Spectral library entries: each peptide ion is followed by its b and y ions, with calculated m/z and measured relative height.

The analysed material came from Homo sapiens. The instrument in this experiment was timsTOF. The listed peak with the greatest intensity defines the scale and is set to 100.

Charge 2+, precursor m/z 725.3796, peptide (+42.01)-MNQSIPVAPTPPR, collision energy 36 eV
288.101 : 30% = b2
369.224 : 15% = y3
416.160 : 14% = b3
470.272 : 18% = y4
503.192 : 17% = b4
567.325 : 14% = y5
616.276 : 15% = b5
638.362 : 13% = y6
737.430 : 12% = y7
834.483 : 100% = y8
947.567 : 8% = y9
980.487 : 12% = b9
1034.599 : 23% = y10

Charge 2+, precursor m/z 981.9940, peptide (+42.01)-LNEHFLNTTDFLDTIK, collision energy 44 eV
361.245 : 53% = y3
476.271 : 32% = y4
536.246 : 83% = b4
589.356 : 43% = y5
683.315 : 58% = b5
736.424 : 100% = y6
796.399 : 50% = b6
851.451 : 58% = y7
910.442 : 18% = b7
952.499 : 21% = y8
1011.489 : 24% = b8
1053.546 : 57% = y9
1167.589 : 13% = y10
1227.564 : 40% = b10
1280.673 : 19% = y11
1427.742 : 29% = y12
1564.801 : 35% = y13

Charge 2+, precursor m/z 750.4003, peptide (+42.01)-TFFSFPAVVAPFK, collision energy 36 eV
291.134 : 100% = b2
294.181 : 82% = y2
438.202 : 76% = b3
462.271 : 39% = y4
561.340 : 89% = y5
731.445 : 28% = y7
769.356 : 50% = b6
828.498 : 77% = y8
840.393 : 43% = b7
975.566 : 39% = y9
1062.598 : 64% = y10
1209.667 : 52% = y11

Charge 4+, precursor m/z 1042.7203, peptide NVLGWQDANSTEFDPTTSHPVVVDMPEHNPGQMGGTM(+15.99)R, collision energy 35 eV
384.224 : 67% = b4
570.303 : 38% = b5
601.264 : 59% = y11 2+
698.362 : 35% = b6
813.389 : 34% = b7
998.469 : 42% = b9
1085.501 : 18% = b10
1201.520 : 100% = y11
1577.687 : 71% = b14

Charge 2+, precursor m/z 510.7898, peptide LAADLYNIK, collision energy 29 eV
260.197 : 82% = y2
371.193 : 100% = b4
374.240 : 71% = y3
537.303 : 34% = y4
650.387 : 27% = y5
765.414 : 59% = y6
836.451 : 92% = y7
907.488 : 46% = y8

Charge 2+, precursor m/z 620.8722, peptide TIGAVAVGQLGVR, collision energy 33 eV
272.160 : 38% = b3
274.187 : 27% = y2
331.209 : 23% = y3
343.198 : 26% = b4
442.266 : 25% = b5
444.293 : 42% = y4
513.303 : 23% = b6
612.372 : 17% = b7
629.373 : 100% = y6
728.441 : 43% = y7
797.452 : 38% = b9
799.478 : 58% = y8
898.547 : 35% = y9
969.584 : 15% = y10
1026.605 : 51% = y11